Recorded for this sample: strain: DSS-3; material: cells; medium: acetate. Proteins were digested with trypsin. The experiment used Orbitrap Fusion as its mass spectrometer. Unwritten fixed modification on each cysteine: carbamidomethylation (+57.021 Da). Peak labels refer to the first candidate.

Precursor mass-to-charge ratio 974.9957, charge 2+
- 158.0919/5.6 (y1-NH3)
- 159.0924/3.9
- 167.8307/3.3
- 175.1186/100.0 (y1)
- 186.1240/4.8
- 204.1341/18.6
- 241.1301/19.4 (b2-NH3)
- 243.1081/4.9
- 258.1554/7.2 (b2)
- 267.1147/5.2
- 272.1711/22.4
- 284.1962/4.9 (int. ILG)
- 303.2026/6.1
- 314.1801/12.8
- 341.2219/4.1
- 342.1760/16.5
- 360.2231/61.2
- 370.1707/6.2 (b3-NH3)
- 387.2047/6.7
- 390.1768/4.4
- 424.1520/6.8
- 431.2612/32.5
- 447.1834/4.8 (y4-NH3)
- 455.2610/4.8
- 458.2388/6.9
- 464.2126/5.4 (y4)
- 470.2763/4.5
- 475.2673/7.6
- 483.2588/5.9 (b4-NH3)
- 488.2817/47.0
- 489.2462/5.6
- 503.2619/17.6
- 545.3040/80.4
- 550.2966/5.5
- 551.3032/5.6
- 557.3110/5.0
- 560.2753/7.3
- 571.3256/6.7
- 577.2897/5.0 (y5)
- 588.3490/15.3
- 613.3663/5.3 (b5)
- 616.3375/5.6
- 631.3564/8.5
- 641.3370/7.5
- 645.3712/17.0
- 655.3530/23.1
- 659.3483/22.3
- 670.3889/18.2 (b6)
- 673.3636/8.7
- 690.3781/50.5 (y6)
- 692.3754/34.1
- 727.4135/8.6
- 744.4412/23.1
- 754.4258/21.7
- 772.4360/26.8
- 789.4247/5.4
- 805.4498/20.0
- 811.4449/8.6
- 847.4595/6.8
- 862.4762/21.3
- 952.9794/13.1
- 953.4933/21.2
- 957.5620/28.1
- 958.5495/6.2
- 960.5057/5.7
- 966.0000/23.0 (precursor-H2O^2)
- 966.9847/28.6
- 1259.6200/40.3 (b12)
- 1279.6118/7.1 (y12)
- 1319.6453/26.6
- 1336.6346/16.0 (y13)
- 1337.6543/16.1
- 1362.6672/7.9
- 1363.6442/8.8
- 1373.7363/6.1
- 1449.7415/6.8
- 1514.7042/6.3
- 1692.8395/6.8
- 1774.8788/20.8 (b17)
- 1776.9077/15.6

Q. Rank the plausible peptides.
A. TREILGSVSSNDILSSDR, probability 99%